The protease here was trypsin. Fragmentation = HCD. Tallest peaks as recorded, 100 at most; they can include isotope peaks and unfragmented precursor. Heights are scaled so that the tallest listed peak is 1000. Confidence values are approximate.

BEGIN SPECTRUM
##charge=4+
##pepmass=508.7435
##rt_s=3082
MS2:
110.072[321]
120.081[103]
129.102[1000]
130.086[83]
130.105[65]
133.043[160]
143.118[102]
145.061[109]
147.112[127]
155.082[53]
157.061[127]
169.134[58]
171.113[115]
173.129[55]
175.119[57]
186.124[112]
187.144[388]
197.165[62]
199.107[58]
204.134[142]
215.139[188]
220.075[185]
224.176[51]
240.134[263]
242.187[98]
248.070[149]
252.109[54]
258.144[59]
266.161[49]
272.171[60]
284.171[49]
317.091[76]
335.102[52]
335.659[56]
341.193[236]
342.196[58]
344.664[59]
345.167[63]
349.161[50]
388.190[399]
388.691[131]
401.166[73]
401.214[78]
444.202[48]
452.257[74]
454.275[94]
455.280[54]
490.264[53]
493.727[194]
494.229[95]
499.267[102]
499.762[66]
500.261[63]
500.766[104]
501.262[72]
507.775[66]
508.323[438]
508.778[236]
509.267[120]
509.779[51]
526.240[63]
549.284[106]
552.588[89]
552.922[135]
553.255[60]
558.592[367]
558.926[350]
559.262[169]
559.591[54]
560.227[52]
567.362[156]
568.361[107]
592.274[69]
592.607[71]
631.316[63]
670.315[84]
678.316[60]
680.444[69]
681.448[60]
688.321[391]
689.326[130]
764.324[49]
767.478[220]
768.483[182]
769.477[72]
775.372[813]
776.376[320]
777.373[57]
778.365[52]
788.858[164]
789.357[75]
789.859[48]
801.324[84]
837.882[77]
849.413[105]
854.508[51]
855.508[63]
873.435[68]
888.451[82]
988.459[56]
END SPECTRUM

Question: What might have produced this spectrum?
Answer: [Carbamyl]-TLTPGGHAEHDGKPFC[Carbamidomethyl]HK, 99%

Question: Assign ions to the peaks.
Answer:
- immonium H, 110.072
- immonium F, 120.081
- y1-H2O, 129.102
- y1-NH3, 130.086
- y1-H2O isotope, 130.105
- immonium C(cam), 133.043
- b1, 145.061
- y1, 147.112
- b2-H2O, 240.134
- int(GGH), 252.109
- b2, 258.144
- y2-H2O, 266.161
- y2, 284.171
- y5 2+, 344.664
- b7-H2O 2+, 345.167
- int(PGGH), 349.161
- y3, 444.202
- y14 3+, 526.240
- y15 3+, 558.592
- y15 3+ isotope, 558.926
- y15 3+ 2nd isotope, 559.262
- y16 3+, 592.274
- y16 3+ isotope, 592.607
- y5, 688.321
- y5 isotope, 689.326
- y14 2+, 788.858
- y14 2+ isotope, 789.357
- y14 2+ 2nd isotope, 789.859
- y7, 873.435
- y8, 988.459

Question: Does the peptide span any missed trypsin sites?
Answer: No missed sites.